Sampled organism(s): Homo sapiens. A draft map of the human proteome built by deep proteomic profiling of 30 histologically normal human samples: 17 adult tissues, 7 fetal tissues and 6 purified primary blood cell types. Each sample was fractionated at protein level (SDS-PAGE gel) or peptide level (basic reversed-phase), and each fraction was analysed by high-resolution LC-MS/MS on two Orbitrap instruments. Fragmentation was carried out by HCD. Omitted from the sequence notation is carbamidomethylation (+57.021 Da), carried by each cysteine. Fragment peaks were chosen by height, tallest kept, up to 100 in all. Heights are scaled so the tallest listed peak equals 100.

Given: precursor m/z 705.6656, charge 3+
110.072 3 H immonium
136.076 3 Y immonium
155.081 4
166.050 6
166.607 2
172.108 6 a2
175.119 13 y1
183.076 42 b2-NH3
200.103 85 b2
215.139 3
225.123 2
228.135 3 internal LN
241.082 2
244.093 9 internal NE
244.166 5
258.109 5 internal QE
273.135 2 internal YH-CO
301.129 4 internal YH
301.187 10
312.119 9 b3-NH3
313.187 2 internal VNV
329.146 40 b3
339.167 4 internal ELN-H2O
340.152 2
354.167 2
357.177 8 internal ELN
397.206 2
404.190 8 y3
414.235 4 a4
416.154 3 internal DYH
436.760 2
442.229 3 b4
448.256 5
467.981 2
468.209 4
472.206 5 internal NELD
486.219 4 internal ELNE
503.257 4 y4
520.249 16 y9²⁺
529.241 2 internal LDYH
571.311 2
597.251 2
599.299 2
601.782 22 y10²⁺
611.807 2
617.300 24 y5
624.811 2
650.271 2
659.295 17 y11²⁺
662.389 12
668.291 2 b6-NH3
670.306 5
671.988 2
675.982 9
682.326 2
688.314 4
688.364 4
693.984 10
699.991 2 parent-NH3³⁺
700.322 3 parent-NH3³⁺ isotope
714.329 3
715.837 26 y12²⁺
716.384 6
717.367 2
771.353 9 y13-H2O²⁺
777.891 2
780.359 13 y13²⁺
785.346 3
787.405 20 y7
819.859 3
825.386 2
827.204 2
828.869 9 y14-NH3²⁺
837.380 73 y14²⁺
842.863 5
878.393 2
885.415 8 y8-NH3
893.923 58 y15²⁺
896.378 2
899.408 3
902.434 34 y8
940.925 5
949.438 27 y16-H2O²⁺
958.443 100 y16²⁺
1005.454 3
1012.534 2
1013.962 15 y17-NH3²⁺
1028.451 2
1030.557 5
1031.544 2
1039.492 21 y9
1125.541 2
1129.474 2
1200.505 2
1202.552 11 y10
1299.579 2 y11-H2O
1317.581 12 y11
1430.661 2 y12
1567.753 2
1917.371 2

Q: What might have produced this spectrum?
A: AQELNELDYHDAVNVNDR (0.99)